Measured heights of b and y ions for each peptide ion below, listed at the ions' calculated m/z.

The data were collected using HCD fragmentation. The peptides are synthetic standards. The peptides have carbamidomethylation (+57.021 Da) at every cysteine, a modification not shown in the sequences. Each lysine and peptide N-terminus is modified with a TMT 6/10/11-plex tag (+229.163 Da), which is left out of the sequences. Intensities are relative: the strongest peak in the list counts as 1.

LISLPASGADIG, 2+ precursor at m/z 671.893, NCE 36
#1 189.123 | 0.07 y2
#2 343.254 | 0.10 b1
#3 456.338 | 0.14 b2
#4 543.370 | 0.34 b3
#5 656.454 | 1.00 b4
#6 687.331 | 0.01 y8
#7 753.507 | 0.03 b5
#8 824.544 | 0.25 b6
#9 911.576 | 0.06 b7
#10 968.598 | 0.05 b8
#11 1039.635 | 0.03 b9
#12 1154.662 | 0.23 b10

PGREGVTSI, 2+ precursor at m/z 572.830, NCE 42
#1 132.102 | 0.61 y1
#2 219.134 | 1.00 y2
#3 320.182 | 0.14 y3
#4 335.198 | 0.22 b4(2+)
#5 363.708 | 0.37 b5(2+)
#6 384.244 | 0.18 b2
#7 413.243 | 0.18 b6(2+)
#8 463.766 | 0.35 b7(2+)
#9 476.271 | 0.12 y5
#10 507.283 | 0.51 b8(2+)
#11 669.388 | 0.06 b4
#12 726.410 | 0.14 b5
#13 818.437 | 0.10 y8
#14 825.478 | 0.10 b6

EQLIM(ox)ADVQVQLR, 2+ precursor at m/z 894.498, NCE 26
#1 175.119 | 0.28 y1
#2 288.203 | 0.04 y2
#3 359.213 | 0.41 b1
#4 416.262 | 0.10 y3
#5 487.271 | 0.30 b2
#6 515.330 | 0.06 y4
#7 600.355 | 0.48 b3
#8 643.389 | 0.10 y5
#9 713.440 | 0.58 b4
#10 715.395 | 0.04 y12(2+)
#11 742.457 | 1.00 y6
#12 857.484 | 0.13 y7
#13 860.475 | 0.12 b5
#14 928.521 | 0.23 y8
#15 931.512 | 0.07 b6
#16 1046.539 | 0.53 b7
#17 1075.556 | 0.23 y9
#18 1145.607 | 0.13 b8
#19 1188.641 | 0.16 y10
#20 1273.666 | 0.10 b9
#21 1301.725 | 0.08 y11
#22 1372.734 | 0.09 b10
#23 1429.783 | 0.12 y12
#24 1500.793 | 0.04 b11
#25 1613.877 | 0.05 b12